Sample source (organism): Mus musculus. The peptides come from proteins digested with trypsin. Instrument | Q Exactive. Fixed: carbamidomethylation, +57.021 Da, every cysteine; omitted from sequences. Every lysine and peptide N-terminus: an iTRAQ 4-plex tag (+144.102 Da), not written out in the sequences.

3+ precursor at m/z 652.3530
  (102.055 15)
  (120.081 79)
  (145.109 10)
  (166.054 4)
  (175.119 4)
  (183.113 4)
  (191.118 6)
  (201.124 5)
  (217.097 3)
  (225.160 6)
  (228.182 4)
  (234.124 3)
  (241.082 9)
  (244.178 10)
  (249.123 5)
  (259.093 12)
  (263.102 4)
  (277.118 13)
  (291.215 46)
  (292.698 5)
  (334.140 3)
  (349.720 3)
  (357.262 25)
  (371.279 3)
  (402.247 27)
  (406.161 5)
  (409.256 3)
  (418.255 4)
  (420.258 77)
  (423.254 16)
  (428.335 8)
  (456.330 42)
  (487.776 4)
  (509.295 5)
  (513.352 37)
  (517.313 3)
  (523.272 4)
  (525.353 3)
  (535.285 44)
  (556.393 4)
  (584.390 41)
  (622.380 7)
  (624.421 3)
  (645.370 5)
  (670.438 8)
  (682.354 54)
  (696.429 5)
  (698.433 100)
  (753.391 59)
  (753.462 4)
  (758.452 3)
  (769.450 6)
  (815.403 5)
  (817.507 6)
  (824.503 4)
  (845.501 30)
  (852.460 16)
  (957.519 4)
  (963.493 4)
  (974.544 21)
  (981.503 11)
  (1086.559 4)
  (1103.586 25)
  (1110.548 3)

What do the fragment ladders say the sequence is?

Charge 3+ and m/z 652.3530 put the neutral mass of the precursor at 1954.037 Da.

From the C-terminus, the y series, with water plus one proton (19.018) as its origin:
y1 291.215: +272.197 = K(+144.10)
y2 420.258: +129.043 = E
y3 535.285: +115.027 = D
y4 682.354: +147.069 = F
y5 753.391: +71.037 = A
y6 852.460: +99.069 = V
y7 981.503: +129.043 = E
y8 1110.548: +129.045 = E
Subtract the last y ion from the whole peptide (MH+): 844.50 = a gap, not read here

b series, reading in from the N-terminus, initial value a proton (1.007):
b1 244.178: +243.171 = V with the terminal +144.10
b2 357.262: +113.084 = L/I
b3 456.330: +99.068 = V
b4 513.352: +57.022 = G
b5 584.390: +71.038 = A
b6 698.433: +114.043 = N
b7 845.501: +147.068 = F
b8 974.544: +129.043 = E
b9 1103.586: +129.042 = E

VLVGANFEEVAFDEK, calculated mass 1954.029 Da, is the peptide that was matched. The mass differences alone cannot distinguish L from I.

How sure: confident
Ions assigned: 291.215 is y1, 420.258 is y2, 535.285 is y3, 682.354 is y4, 753.391 is y5, 852.460 is y6, 981.503 is y7, 1110.548 is y8, 244.178 is b1, 357.262 is b2, 456.330 is b3, 513.352 is b4, 584.390 is b5, 698.433 is b6, 845.501 is b7, 974.544 is b8, 1103.586 is b9, 402.247 is y2-H2O, 963.493 is y7-H2O, 957.519 is b8-NH3, 1086.559 is b9-NH3, 428.335 is a3, 556.393 is a5, 670.438 is a6, 817.507 is a7, 241.082 is internal-EE-H2O, 249.123 is internal-FE-CO, 259.093 is internal-EE, 263.102 is internal-FD, 277.118 is internal-FE, 334.140 is internal-AFD, 406.161 is internal-FEE, 102.055 is imm E, 120.081 is imm F, 145.109 is cleaved tag